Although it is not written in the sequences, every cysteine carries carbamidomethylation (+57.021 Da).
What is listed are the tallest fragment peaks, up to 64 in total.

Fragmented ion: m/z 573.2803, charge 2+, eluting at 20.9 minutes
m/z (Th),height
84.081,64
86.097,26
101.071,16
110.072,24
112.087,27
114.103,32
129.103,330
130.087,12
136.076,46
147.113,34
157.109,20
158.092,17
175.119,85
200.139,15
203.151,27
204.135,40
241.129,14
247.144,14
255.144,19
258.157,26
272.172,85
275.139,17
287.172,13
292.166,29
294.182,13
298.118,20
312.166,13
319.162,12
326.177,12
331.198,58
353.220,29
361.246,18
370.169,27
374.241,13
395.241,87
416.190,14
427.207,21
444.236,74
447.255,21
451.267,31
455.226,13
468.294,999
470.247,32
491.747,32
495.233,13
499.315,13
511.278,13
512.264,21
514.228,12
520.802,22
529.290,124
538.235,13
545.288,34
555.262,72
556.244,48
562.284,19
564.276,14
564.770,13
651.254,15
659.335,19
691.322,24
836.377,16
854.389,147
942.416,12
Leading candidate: YKYEDKDGK
Assignment confidence: firm
Modified residues: none | Elemental formula: C51H76N12O18 | Intensity explained: 28% | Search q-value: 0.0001 | Measured neutral mass: 1144.546 Da
Assignments:
ion	m/z
immonium K-NH3	84.081
y1-H2O	129.103
y1-NH3	130.087
immonium Y	136.076
y1	147.113
y2	204.135
b2-NH3	275.139
b2	292.166
y3	319.162
y4	447.255
b3	455.226
y8++	491.747
y5	562.284
precursor-H2O++	564.276
precursor-NH3++	564.770
y6	691.322
y7-H2O	836.377
y7	854.389
b7	942.416

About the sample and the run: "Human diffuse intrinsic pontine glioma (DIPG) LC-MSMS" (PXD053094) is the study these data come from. The sample originates from Homo sapiens. Conditions of this sample: material: anti-Flag immunoprecipitate from whole-cell lysate; extract: Flag affinity pull-down, SDS-PAGE gel bands. Enzymatic digestion was performed using trypsin. How were the spectra acquired? On Q Exactive HF, using HCD.